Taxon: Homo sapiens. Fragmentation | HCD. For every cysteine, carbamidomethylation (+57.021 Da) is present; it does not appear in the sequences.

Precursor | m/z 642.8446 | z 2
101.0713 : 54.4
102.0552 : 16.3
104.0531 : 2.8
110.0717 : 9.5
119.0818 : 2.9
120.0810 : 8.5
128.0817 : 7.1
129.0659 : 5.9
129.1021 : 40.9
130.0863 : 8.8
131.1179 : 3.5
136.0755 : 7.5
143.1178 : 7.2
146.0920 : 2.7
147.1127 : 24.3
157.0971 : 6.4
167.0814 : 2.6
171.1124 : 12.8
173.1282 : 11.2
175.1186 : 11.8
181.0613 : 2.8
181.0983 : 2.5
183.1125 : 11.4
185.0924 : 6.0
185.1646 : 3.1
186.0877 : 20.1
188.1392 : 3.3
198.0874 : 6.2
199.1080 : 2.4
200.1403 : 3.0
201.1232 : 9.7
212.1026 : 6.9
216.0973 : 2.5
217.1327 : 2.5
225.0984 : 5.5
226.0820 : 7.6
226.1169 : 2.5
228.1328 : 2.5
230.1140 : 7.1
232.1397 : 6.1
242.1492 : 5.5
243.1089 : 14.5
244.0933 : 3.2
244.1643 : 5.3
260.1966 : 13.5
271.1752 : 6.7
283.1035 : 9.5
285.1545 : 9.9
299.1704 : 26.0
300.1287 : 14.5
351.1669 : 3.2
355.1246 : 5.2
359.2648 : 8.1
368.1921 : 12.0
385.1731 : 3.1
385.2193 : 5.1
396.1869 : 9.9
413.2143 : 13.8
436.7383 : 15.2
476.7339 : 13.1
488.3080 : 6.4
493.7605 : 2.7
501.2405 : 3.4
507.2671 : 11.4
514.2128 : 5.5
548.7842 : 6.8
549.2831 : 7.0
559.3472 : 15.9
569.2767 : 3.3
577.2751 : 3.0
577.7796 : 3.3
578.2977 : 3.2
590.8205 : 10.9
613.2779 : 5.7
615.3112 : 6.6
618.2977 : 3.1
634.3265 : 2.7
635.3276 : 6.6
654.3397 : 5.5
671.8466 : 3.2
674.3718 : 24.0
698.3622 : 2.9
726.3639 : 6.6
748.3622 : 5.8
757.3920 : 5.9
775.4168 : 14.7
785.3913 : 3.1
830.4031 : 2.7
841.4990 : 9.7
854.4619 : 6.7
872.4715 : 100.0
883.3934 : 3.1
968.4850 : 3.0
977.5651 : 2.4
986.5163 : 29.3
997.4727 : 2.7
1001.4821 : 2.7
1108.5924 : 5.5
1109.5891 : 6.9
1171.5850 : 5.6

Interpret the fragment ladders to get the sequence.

The uncharged mass of the precursor at m/z 642.8446 (2+) is 1283.675 Da.

The y ions, taken from the C-terminus, build up from water plus a proton (19.018):
y1 147.1127: +128.0949 = K
y2 260.1966: +113.0839 = L/I
y3 359.2648: +99.0682 = V
y4 488.3080: +129.0432 = E
y5 559.3472: +71.0392 = A
y6 674.3718: +115.0246 = possibly D
y7 775.4168: +101.0450 = T
y8 872.4715: +97.0547 = P
y9 986.5163: +114.0448 = N
y11 1171.5850: +185.0687 = a gap that may be A + N, or G + Q (this step gives no order)
Final y -> MH+: 113.10 = L/I

b-ion series, N-terminus onward, starting at 1.007 (a proton):
b2 171.1124: +170.1051 = a gap that may be A + V, or G + L/I (this step gives no order)
b3 299.1704: +128.0580 = Q
b4 413.2143: +114.0439 = N

Joining the ladders at b 171.1124 and y 1171.5850: 57.01 = G

Partial sequence: LGQNPT(115.0246 Da)AEVLK. L = Leu or Ile.

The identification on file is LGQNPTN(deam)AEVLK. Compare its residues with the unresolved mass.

115.0246: N(deam), 115.027 by calculation
Whole peptide: calculated 1283.672 Da, measured 1283.675.

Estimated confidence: 0.99
Peak labels: 101.0713 immonium Q, 102.0552 immonium E, 129.1021 y1-18, 130.0863 y1-17, 143.1178 a2, 147.1127 y1, 171.1124 b2, 181.0983 internal PT-18, 186.0877 internal GQ, 199.1080 internal PT, 212.1026 internal NP, 243.1089 internal QN, 260.1966 y2, 271.1752 a3, 299.1704 b3, 300.1287 internal GQN, 359.2648 y3, 385.1731 internal PTN(deam)A, 385.2193 a4, 396.1869 b4-17, 413.2143 b4, 436.7383 y8^2, 488.3080 y4, 493.7605 y9^2, 514.2128 internal PTN(deam)AE, 548.7842 y10-18^2, 549.2831 y10-18^2+i, 559.3472 y5, 613.2779 internal PTN(deam)AEV, 634.3265 p-17^2, 674.3718 y6, 775.4168 y7, 854.4619 y8-18, 872.4715 y8, 986.5163 y9, 1171.5850 y11